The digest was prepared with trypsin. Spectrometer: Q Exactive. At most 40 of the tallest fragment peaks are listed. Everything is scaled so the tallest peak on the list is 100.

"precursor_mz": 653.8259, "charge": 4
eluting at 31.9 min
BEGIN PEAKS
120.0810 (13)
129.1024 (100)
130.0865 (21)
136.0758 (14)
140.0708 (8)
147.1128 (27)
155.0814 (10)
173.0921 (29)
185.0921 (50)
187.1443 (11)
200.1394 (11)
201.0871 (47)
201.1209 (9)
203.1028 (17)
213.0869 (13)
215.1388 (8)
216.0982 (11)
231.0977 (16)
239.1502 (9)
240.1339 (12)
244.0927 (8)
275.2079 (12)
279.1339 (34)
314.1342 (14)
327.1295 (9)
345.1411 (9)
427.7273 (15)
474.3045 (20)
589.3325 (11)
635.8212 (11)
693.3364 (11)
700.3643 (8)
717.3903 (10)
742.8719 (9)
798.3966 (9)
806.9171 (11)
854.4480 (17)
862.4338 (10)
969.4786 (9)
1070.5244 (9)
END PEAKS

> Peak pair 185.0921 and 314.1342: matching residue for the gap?
The two peaks differ by 129.0421; this matches glutamate (E), residue mass 129.0426.

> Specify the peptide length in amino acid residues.
24 amino acid residues.

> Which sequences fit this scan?
[Acetyl]-AAETENTLQKVDSLTDHQDGAAKK
Posterior probability: 99%

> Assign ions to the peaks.
129.10 is y(1)-H2O; 185.09 is b(2); 201.09 is internal-AE; 173.09 is internal-AE-CO; 147.11 is y(1); 130.09 is y(1)-NH3; 474.30 is y(5); 854.45 is y(8); 203.10 is internal-ET-CO; 231.10 is internal-ET; 427.73 is y(8)(2+); 314.13 is b(3); 213.09 is internal-ET-H2O; 275.21 is y(2); 216.10 is internal-NT; 200.14 is internal-AK; 806.92 is y(15)(2+); 589.33 is y(6); 187.14 is internal-TL-CO; 635.82 is y(12)(2+); 693.34 is y(13)(2+); 717.39 is y(7); 862.43 is y(16)-NH3(2+); 1070.52 is y(10); 798.40 is y(15)-NH3(2+); 969.48 is y(9); 742.87 is y(14)(2+); 345.14 is internal-TEN; 327.13 is internal-TEN-H2O; 215.14 is internal-TL; 700.36 is y(7)-NH3; 244.09 is internal-EN

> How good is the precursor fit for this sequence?
The calculated m/z comes out at 653.8254, for an error of +0.7 ppm.

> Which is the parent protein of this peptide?
DUF6699 domain-containing protein (AA0117_g6420, A0A4Q4NFR3, Alternaria alternata), residues 2 to 25.